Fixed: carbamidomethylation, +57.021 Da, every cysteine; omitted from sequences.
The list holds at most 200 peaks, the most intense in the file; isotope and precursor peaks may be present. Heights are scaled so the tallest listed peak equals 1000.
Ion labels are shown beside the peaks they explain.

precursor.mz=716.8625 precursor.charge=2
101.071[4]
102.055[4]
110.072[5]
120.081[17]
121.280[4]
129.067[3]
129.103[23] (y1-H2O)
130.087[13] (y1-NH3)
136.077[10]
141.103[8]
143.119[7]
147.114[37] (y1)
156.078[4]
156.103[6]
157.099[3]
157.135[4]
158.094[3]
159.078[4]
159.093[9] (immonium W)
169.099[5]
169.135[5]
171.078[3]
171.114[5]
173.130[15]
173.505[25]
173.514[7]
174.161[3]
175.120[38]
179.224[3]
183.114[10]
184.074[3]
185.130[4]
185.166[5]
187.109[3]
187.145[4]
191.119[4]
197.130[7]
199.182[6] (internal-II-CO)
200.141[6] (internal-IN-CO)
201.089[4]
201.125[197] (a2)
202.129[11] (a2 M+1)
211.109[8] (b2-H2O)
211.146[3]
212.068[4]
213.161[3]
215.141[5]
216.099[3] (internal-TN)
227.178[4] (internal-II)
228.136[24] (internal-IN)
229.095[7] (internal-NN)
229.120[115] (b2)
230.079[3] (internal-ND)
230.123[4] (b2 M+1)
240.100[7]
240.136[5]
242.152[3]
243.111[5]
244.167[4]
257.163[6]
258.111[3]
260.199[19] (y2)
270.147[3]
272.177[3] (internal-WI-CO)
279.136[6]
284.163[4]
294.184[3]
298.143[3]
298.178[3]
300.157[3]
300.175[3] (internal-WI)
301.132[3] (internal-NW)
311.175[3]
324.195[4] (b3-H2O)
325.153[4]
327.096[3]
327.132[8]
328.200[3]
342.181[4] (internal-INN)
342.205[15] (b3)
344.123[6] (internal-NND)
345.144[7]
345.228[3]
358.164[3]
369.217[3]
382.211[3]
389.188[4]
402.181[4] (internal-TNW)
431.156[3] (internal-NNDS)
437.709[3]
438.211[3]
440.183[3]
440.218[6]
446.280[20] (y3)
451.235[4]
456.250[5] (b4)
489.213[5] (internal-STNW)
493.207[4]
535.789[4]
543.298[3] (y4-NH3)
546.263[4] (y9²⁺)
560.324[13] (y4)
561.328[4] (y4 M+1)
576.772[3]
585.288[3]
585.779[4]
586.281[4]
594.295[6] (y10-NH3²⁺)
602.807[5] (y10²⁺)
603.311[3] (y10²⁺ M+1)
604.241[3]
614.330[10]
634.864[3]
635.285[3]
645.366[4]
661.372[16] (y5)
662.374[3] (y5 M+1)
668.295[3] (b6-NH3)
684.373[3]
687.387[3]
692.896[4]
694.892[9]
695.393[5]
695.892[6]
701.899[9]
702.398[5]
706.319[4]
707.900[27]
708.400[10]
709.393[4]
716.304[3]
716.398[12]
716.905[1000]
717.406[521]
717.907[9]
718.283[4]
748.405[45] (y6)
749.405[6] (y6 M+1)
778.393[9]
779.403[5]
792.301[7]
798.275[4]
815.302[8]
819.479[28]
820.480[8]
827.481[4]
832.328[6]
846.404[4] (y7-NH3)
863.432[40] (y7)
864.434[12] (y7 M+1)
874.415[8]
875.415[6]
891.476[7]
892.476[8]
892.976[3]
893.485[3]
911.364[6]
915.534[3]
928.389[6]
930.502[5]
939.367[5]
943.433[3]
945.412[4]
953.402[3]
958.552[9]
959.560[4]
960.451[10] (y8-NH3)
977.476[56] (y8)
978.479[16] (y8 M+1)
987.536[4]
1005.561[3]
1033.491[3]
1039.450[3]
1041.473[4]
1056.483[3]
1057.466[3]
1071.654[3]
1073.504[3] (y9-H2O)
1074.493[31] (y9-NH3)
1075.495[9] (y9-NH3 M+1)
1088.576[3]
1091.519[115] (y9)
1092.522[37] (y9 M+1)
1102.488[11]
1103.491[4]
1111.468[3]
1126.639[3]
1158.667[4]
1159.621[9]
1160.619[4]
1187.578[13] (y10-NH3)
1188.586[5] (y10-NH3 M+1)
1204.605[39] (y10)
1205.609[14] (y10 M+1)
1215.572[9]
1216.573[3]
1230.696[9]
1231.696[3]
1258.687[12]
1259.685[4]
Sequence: DIINNDSTNWIK (0.99)
Modified residues: none; Chemical formula: C62H97N17O22; Calculated mass: 1431.6994 Da; Protein: Trehalose synthase complex regulatory subunit TSL1 (TSL1, P38427)

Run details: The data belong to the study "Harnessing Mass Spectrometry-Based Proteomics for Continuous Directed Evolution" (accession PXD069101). Sample origin: Saccharomyces cerevisiae. Sample conditions: method: nano C18 LC, Orbitrap Fusion DDA, label-free. The protease used was trypsin. Fragmentation was done with HCD.